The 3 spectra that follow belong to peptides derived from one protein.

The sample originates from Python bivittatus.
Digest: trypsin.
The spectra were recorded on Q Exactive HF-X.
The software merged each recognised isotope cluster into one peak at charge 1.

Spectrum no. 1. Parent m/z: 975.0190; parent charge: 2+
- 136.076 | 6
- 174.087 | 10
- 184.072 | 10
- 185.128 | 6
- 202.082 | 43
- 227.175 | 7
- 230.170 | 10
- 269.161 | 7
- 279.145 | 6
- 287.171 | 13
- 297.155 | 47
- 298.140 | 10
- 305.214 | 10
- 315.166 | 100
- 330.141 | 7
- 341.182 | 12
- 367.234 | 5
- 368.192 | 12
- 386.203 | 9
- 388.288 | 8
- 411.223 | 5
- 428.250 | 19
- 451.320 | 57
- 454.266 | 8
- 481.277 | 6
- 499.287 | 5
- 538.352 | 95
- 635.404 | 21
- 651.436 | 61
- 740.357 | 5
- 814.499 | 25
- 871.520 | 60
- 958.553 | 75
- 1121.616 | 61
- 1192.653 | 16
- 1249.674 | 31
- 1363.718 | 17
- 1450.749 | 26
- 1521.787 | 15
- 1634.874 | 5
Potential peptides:
1) NSILASNGAYSGYLSK(tmtpro) (99%)
Marked peaks: 451.320 [y1]; 538.352 [y2]; 651.436 [y3]; 814.499 [y4]; 871.520 [y5]; 958.553 [y6]; 1121.616 [y7]; 1192.653 [y8]; 1249.674 [y9]; 1363.718 [y10]; 1450.749 [y11]; 1521.787 [y12]; 1634.874 [y13]; 202.082 [b2]; 315.166 [b3]; 428.250 [b4]; 499.287 [b5]; 184.072 [b2-H2O]; 297.155 [b3-H2O]; 298.140 [b3-NH3]; 411.223 [b4-NH3]; 481.277 [b5-H2O]; 740.357 [b8-NH3]; 174.087 [a2]; 287.171 [a3]; 185.128 [internal LA]; 227.175 [internal IL]; 330.141 [internal ASNG]; 386.203 [internal LASN]; 136.076 [Imm-Y]; 305.214 [whole tag]

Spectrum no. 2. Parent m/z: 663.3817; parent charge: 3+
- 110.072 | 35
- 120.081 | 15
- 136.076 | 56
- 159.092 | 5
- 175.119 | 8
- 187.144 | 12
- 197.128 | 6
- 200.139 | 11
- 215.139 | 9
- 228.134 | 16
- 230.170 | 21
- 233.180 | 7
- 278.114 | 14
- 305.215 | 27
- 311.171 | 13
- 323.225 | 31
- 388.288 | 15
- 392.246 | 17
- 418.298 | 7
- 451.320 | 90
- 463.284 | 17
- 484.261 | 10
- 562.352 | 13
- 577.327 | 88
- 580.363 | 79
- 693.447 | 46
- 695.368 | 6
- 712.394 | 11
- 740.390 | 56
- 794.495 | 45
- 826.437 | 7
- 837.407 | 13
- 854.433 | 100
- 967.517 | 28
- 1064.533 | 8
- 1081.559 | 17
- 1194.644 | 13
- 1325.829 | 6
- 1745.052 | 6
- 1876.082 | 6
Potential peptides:
1) (tmtpro)-SANYNLNLTLQ(deam)K(tmtpro) (99%)
Marked peaks: 451.320 [y1]; 580.363 [y2]; 693.447 [y3]; 794.495 [y4]; 392.246 [b1]; 463.284 [b2]; 577.327 [b3]; 740.390 [b4]; 854.433 [b5]; 967.517 [b6]; 1081.559 [b7]; 1194.644 [b8]; 562.352 [y2-H2O]; 837.407 [b5-NH3]; 1064.533 [b7-NH3]; 712.394 [a4]; 826.437 [a5]; 187.144 [internal LT-CO]; 197.128 [internal LT-H2O]; 200.139 [internal NL-CO]; 215.139 [internal LT]; 228.134 [internal NL]; 278.114 [internal NY]; 136.076 [Imm-Y]; 305.215 [whole tag]

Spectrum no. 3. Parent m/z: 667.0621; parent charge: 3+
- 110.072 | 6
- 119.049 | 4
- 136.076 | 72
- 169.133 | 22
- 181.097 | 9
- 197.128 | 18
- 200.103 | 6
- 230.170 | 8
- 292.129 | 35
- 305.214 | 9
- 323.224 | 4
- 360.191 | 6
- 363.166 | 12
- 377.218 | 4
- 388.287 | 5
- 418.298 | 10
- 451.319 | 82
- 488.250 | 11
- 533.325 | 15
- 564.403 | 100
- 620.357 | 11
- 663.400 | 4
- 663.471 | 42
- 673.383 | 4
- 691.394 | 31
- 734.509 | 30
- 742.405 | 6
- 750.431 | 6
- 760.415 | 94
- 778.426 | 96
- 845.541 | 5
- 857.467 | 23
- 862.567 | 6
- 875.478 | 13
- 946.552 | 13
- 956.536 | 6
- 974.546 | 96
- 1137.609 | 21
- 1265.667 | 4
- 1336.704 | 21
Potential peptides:
1) (tmtpro)-IDSASPVYQAVLK(tmtpro) (99%)
Marked peaks: 451.319 [y1]; 564.403 [y2]; 663.471 [y3]; 734.509 [y4]; 862.567 [y5]; 418.298 [b1]; 533.325 [b2]; 620.357 [b3]; 691.394 [b4]; 778.426 [b5]; 875.478 [b6]; 974.546 [b7]; 1137.609 [b8]; 1265.667 [b9]; 1336.704 [b10]; 845.541 [y5-NH3]; 673.383 [b4-H2O]; 760.415 [b5-H2O]; 857.467 [b6-H2O]; 956.536 [b7-H2O]; 663.400 [a4]; 750.431 [a5]; 946.552 [a7]; 169.133 [internal PV-CO]; 197.128 [internal PV]; 200.103 [internal QA]; 292.129 [internal YQ]; 360.191 [internal PVY]; 363.166 [internal YQA]; 488.250 [internal PVYQ]; 136.076 [Imm-Y]; 305.214 [whole tag]

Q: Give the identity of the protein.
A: LIM domain-binding protein 3-like isoform X1 (LOC103060090, A0A9F5MYT2).

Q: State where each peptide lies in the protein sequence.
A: SANYNLNLTLQK (71-82), NSILASNGAYSGYLSK (132-147), IDSASPVYQAVLK (253-265).

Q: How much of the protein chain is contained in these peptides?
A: The covered part amounts to 41 of 313 residues (13%).